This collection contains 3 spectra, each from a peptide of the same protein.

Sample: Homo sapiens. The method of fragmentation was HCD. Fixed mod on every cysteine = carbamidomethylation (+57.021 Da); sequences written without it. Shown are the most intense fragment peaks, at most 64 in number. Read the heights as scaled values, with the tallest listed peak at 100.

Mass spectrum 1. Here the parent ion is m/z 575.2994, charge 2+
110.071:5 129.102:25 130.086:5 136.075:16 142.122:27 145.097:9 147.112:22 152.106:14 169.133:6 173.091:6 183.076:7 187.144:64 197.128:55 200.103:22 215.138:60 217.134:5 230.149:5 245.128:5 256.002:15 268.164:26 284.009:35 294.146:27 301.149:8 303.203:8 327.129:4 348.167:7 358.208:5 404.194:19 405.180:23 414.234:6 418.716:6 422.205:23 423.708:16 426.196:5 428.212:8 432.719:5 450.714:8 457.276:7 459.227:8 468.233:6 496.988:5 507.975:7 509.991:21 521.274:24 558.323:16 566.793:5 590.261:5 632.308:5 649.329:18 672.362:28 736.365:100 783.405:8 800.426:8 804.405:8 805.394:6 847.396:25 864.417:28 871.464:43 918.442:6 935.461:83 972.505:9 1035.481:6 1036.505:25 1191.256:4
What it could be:
1. LTAQSQVQM(+15.99)K (very high)
Matched peaks:
129.102 → y1-H2O
130.086 → y1-NH3
145.097 → internal TA-CO
147.112 → y1
173.091 → internal TA
187.144 → a2
197.128 → b2-H2O
200.103 → internal AQ
215.138 → b2
230.149 → y2-CH4SO
268.164 → b3-H2O
294.146 → y2
301.149 → internal TAQ
358.208 → y3-CH4SO
404.194 → y3-H2O
405.180 → y3-NH3
414.234 → b4
422.205 → y3
423.708 → y7-H2O^2
432.719 → y7^2
457.276 → y4-CH4SO
459.227 → y8-H2O^2
468.233 → y8^2
521.274 → y4
566.793 → p-NH3^2
632.308 → y5-NH3
649.329 → y5
672.362 → y6-CH4SO
736.365 → y6
800.426 → y7-CH4SO
847.396 → y7-NH3
864.417 → y7
871.464 → y8-CH4SO
918.442 → y8-NH3
935.461 → y8
972.505 → y9-CH4SO
1036.505 → y9

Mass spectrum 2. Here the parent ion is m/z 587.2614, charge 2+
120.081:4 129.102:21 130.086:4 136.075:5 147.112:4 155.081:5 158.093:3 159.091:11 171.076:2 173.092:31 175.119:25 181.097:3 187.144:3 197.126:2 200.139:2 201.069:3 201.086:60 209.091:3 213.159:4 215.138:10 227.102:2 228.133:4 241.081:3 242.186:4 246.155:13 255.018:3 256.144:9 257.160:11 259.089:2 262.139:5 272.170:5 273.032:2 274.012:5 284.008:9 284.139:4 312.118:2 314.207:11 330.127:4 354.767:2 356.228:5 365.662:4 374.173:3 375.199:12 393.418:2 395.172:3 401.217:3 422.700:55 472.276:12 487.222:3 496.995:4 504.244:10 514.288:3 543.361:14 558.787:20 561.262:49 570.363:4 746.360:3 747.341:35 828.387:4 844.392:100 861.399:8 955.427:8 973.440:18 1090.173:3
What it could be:
1. AEEPWGEEAR (very high)
Matched peaks:
158.093 → y1-NH3
159.091 → imm(W)
173.092 → a2
175.119 → y1
201.086 → b2
209.091 → internal EP-H2O
227.102 → internal EP
246.155 → y2
256.144 → internal PW-CO
284.139 → internal PW
312.118 → b3-H2O
330.127 → b3
365.662 → y6-NH3^2
374.173 → y6^2
375.199 → y3
422.700 → y7^2
487.222 → y8^2
504.244 → y4
561.262 → y5
747.341 → y6
844.392 → y7
955.427 → y8-H2O
973.440 → y8

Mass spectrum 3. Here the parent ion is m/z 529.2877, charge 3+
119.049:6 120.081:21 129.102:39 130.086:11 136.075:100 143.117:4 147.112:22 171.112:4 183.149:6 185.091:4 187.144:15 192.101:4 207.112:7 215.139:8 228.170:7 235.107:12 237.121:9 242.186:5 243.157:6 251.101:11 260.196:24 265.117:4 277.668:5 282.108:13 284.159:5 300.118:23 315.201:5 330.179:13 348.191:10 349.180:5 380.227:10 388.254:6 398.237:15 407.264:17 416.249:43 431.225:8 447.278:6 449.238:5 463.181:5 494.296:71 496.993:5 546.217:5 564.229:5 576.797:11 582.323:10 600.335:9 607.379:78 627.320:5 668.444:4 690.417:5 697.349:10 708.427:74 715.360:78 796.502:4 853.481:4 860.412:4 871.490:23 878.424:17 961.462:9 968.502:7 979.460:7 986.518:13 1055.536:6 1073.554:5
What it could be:
1. KVSTPSDYTLSFLK (very high)
Matched peaks:
120.081 → imm(F)
129.102 → y1-H2O
130.086 → y1-NH3
136.075 → imm(Y)
147.112 → y1
185.091 → internal PS
187.144 → internal TL-CO
207.112 → internal SF-CO
215.139 → internal TL
228.170 → b2
235.107 → internal SF
237.121 → internal YT-CO
242.186 → y2-H2O
260.196 → y2
265.117 → internal YT
282.108 → internal PSD-H2O
300.118 → internal PSD
315.201 → b3
330.179 → internal LSF-H2O
348.191 → internal LSF
349.180 → b7-H2O^2
388.254 → a4
398.237 → b4-H2O
407.264 → y3
416.249 → b4
449.238 → internal TLSF
463.181 → internal PSDY
494.296 → y4
564.229 → internal PSDYT
576.797 → y10-H2O^2
582.323 → b6-H2O
600.335 → b6
607.379 → y5
627.320 → y11-H2O^2
690.417 → y6-H2O
697.349 → b7-H2O
708.427 → y6
715.360 → b7
853.481 → y7-H2O
860.412 → b8-H2O
871.490 → y7
878.424 → b8
961.462 → b9-H2O
968.502 → y8-H2O
986.518 → y8
1055.536 → y9-H2O
1073.554 → y9

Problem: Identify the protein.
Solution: Menin (MEN1, O00255).

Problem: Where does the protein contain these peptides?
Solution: AEEPWGEEAR (467-476), LTAQSQVQMK (579-588), KVSTPSDYTLSFLK (591-604).

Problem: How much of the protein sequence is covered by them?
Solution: 34 of the 610 residues, or 6%.